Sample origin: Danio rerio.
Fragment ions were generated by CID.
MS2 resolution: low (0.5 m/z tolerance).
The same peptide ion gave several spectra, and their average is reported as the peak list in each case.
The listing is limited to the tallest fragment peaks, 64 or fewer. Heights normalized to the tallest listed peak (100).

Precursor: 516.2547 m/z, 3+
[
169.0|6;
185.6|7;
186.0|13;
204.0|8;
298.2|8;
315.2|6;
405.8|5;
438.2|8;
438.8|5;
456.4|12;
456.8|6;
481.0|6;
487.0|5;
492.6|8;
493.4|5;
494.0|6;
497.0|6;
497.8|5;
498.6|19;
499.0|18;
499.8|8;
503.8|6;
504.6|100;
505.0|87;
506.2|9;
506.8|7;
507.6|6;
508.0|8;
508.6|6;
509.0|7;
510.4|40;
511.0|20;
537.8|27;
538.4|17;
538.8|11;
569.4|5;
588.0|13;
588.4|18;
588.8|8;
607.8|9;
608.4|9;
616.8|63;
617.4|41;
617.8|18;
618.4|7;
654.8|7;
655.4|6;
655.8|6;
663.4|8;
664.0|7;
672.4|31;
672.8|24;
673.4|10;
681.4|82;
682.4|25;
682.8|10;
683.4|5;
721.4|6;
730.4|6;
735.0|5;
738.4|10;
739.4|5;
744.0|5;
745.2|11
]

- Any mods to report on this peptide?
  No reportable modification.

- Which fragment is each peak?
  b2 186.0; y2 204.0; b3 315.2; y4-H2O 438.2; y8(2+) or y4 456.4; p-H2O(3+) 510.4; y5 569.4; y10(2+) 588.4; y11(2+) 616.8; b12(2+) 672.4; y12(2+) 681.4; y13(2+) 738.4

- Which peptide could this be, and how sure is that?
  ANEGTYTIQIHDGK
Est. probability: 0.99
Close rivals: none